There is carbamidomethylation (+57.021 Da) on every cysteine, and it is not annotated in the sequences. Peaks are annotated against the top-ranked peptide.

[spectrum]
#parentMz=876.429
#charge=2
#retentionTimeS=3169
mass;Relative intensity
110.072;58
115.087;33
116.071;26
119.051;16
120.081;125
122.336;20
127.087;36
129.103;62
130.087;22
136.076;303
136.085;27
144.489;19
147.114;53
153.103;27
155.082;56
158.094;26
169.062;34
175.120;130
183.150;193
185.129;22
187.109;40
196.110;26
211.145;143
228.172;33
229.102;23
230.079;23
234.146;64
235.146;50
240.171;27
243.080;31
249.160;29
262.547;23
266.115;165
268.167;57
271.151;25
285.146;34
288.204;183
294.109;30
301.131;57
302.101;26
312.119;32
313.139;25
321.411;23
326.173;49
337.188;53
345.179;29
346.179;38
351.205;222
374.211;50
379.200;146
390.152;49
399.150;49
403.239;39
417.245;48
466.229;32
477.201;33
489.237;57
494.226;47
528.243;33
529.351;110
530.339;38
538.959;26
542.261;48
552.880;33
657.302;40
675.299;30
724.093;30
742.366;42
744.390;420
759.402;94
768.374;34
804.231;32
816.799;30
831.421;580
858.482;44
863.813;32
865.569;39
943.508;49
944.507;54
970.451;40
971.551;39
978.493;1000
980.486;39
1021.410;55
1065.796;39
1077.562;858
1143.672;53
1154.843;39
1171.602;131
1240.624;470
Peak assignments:
- y1, 175.120
- y2, 288.204
- y3, 417.245
- y6, 744.390
- y7, 831.421
- y8, 978.493
- y9, 1077.562
- y10, 1240.624
- b3, 302.101
- b4, 399.150
- b6, 675.299
- y1-17, 158.094
- b5-18, 494.226
- internal-GP-28, 127.087
- internal-GP, 155.082
- internal-PL-28, 183.150
- internal-PL, 211.145
- internal-GPL, 268.167
- internal-PLY, 374.211
- imm(F), 120.081
- imm(Y), 136.076
Candidates:
* DEGPLYVFSPTEELR (confidence 99%)
Chemical formula: C79H118N18O27
Calculated mass: 1750.8414 Da
From protein: Tyrosine-protein kinase BTK (BTK, Q06187)
Taxon: Homo sapiens
Neutral mass: 1750.843 Da

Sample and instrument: Sample origin: Homo sapiens. Acquired with HCD fragmentation.